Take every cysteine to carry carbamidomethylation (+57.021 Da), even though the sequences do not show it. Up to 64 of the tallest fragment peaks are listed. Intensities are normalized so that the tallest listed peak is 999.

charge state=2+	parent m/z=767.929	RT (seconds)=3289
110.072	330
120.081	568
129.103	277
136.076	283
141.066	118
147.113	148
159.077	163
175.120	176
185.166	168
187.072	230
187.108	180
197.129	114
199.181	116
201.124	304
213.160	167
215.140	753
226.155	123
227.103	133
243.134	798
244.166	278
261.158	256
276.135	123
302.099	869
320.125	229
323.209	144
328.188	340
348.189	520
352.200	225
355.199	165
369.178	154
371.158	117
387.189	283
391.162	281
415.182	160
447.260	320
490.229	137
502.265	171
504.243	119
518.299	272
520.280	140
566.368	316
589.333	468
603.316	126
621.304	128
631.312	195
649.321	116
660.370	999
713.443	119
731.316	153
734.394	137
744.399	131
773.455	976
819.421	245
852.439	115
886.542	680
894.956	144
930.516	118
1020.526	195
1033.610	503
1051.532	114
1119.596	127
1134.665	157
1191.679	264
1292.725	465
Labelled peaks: 120.081 (immonium F), 129.103 (y1-18), 141.066 (internal TG-18), 147.113 (y1), 159.077 (internal TG), 187.108 (y2-17), 215.140 (a2), 243.134 (b2), 261.158 (y3), 348.189 (y4), 447.260 (y5), 518.299 (y6), 589.333 (y7), 631.312 (b6-18), 649.321 (b6), 660.370 (y8), 744.399 (b7-18), 773.455 (y9), 886.542 (y10), 1033.610 (y11), 1134.665 (y12), 1191.679 (y13), 1292.725 (y14)
Peptide: IETGTFLIAAAVSGGK, probability 99%
Chemical formula: C69H115N17O22 | Theoretical neutral mass: 1533.8403 Da | Matched intensity: 53% | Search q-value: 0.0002 | Neutral mass: 1533.843 Da | Order taken from the database: I1-E2

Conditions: Proteolytic enzyme: trypsin. Instrument used: Orbitrap Fusion Lumos. Fragmentation used: HCD.